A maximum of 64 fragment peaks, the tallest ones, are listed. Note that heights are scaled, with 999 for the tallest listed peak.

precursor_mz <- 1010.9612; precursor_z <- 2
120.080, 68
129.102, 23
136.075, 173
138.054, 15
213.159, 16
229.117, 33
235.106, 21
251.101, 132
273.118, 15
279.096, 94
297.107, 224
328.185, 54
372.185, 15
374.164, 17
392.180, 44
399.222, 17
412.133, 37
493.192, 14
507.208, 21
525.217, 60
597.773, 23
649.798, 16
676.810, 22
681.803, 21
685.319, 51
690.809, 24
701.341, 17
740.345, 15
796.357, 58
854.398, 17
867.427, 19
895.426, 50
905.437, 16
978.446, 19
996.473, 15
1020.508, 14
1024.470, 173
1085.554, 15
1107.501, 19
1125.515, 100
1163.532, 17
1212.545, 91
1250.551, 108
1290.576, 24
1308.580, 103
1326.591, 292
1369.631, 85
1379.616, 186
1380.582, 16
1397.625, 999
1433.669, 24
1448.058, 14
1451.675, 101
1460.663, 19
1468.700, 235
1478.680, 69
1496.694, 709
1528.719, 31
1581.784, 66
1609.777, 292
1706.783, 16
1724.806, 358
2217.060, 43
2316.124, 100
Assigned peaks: 120.080 -> imm(F); 136.075 -> imm(Y); 213.159 -> internal-VL; 229.117 -> internal-VE; 235.106 -> b2; 273.118 -> internal-SNA; 279.096 -> y2-H2O; 297.107 -> y2; 328.185 -> internal-VLD; 372.185 -> internal-SNAV; 374.164 -> internal-TSNA; 392.180 -> internal-LDY; 399.222 -> internal-AVLD; 412.133 -> y3; 493.192 -> b4; 507.208 -> y4-H2O; 525.217 -> y4; 597.773 -> b10-H2O^2; 690.809 -> b12-NH3^2; 796.357 -> b6; 854.398 -> b15-NH3^2; 867.427 -> a7; 895.426 -> b7; 996.473 -> a8; 1024.470 -> b8; 1107.501 -> b9-H2O; 1125.515 -> b9; 1212.545 -> b10; 1308.580 -> b11-H2O; 1326.591 -> b11; 1369.631 -> a12; 1379.616 -> b12-H2O; 1397.625 -> b12; 1468.700 -> a13; 1478.680 -> b13-H2O; 1496.694 -> b13; 1528.719 -> y13; 1581.784 -> a14; 1609.777 -> b14; 1706.783 -> b15-H2O; 1724.806 -> b15
Likeliest peptide: FSEEFRVETSNAVLDYD [0.99]
PTMs: none; Theoretical neutral mass: 2019.9062 Da; Precursor error: +0.8 ppm; Matched intensity: 85%; Protein match: Disintegrin and metalloproteinase domain-containing protein 10 (ADAM10, Q10741); Protein's organism: Bos taurus

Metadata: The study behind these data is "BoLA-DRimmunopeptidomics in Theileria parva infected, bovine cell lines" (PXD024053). Sample organism: Bos taurus. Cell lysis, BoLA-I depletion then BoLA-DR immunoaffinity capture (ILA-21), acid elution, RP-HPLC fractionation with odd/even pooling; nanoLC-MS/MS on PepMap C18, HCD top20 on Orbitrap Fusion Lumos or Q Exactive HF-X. The experiment did not involve protease digestion of the sample.